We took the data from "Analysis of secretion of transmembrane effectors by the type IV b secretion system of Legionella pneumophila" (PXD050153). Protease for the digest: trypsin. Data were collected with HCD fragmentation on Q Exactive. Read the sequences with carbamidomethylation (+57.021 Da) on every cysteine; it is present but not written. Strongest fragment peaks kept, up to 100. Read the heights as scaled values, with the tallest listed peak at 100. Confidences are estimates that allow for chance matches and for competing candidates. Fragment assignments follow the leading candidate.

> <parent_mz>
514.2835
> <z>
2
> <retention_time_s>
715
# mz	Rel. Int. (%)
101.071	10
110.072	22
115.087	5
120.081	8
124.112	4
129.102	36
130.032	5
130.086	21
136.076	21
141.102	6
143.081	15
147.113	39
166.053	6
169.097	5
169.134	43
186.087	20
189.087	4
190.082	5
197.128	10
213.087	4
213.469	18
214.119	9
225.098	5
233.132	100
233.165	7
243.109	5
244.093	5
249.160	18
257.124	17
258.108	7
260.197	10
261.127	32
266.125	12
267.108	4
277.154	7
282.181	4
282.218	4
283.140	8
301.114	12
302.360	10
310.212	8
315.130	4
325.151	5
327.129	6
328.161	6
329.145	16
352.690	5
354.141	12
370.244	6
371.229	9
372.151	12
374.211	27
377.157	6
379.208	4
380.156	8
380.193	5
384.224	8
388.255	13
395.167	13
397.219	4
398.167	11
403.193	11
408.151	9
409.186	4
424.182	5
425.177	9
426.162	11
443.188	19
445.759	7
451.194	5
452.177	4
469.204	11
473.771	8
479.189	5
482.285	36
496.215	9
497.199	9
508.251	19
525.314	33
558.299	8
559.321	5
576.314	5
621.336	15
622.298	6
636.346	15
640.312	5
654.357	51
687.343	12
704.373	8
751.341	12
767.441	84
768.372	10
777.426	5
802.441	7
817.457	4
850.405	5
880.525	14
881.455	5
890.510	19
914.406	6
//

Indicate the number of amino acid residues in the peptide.
Residue count: 8.

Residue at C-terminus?
K, lysine.

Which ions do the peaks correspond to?
Q immonium: 101.071
H immonium: 110.072
y1-H2O+: 129.102
y1-NH3+: 130.086
y1+: 147.113
b2-CH4SO+: 197.128
a2+: 233.132
y2+: 260.197
b2+: 261.127
int. HQ: 266.125
int. EH: 267.108
b3-CH4SO+: 310.212
y3-H2O+: 370.244
y3-NH3+: 371.229
b3+: 374.211
int. EHQ-H2O: 377.157
int. HQI: 379.208
int. IEH: 380.193
y6++: 384.224
y3+: 388.255
int. EHQ: 395.167
precursor-CH4SO++: 482.285
int. IEHQ: 508.251
y4+: 525.314
b5-CH4SO+: 576.314
b5-H2O+: 622.298
y5-H2O+: 636.346
b5+: 640.312
y5+: 654.357
b6-CH4SO+: 704.373
b6-NH3+: 751.341
y6+: 767.441
b6+: 768.372
b7-CH4SO+: 817.457
y7+: 880.525
b7+: 881.455

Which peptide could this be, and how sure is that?
M[+15.9949]LIEHQIK
Conf.: 99%
Other candidates: n/a

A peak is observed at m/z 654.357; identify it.
Assignment for m/z 654.357: y5+, i.e. the last 5 residues (EHQIK), charge 1+.